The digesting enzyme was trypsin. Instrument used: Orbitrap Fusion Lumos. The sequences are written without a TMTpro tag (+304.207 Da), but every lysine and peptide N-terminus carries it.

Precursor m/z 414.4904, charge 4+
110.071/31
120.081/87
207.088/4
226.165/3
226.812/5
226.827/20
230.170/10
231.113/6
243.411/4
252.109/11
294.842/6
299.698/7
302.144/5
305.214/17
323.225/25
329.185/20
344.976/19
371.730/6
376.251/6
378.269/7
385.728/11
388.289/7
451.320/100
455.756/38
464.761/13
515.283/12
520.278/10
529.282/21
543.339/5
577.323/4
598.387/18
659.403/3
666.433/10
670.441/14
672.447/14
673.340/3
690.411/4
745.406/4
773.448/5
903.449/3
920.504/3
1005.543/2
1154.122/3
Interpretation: HNTLGTEFK
Confidence: 95%
Elemental formula: C62[13C]14H121N15[15N]4O21
Calculated monoisotopic mass: 1653.9336 Da
Mass error: -0.6 ppm
Explained intensity: 62%
Bonds covered: 5 of 8
Observed mass: 1653.932 Da
Order taken from the database: H1-T3, G5-T6
Annotation:
imm H	110.071
imm F	120.081
y1++	226.165
y2++	299.698
intact tag	305.214
b3++	329.185
b4++	385.728
y1+	451.320
b6-H2O++	455.756
b6++	464.761
b7-H2O++	520.278
b7++	529.282
y2+	598.387